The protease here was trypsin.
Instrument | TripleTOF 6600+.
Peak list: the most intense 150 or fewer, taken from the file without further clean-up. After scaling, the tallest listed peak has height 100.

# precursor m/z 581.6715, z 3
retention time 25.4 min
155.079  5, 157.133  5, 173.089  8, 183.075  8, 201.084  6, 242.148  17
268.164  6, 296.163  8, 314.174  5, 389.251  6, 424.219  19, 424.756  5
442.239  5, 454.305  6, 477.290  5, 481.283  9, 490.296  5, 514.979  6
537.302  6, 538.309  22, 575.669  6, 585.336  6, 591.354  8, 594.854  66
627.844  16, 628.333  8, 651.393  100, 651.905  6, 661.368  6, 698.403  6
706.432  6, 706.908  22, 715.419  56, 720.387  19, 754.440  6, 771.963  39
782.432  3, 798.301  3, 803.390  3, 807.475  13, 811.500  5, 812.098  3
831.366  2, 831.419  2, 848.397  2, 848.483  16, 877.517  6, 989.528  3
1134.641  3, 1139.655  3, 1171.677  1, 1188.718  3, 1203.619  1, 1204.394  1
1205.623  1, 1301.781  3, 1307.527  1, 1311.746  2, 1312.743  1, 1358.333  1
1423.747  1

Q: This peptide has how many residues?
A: The peptide is 15 residues long.

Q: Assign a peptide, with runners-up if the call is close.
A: EALQILNLKETTLTR (99%)

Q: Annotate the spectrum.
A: 389.25: y3, 490.30: y4, 591.35: y5, 720.39: y6, 848.48: y7, 481.28: y8(2+), 538.31: y9(2+), 1188.72: y10, 594.85: y10(2+), 1301.78: y11, 651.39: y11(2+), 715.42: y12(2+), 771.96: y13(2+), 514.98: y13(3+), 807.48: y14(2+), 201.08: b2, 314.17: b3, 782.43: b7, 1171.68: y10-17, 706.91: y12-17(2+), 183.08: b2-18, 296.16: b3-18, 424.22: b4-18, 537.30: b5-18, 877.52: b8-18, 1134.64: b10-18, 173.09: a2, 754.44: a7, 575.67: parent-18(3+), 242.15: LQ internal, 454.31: ILNL internal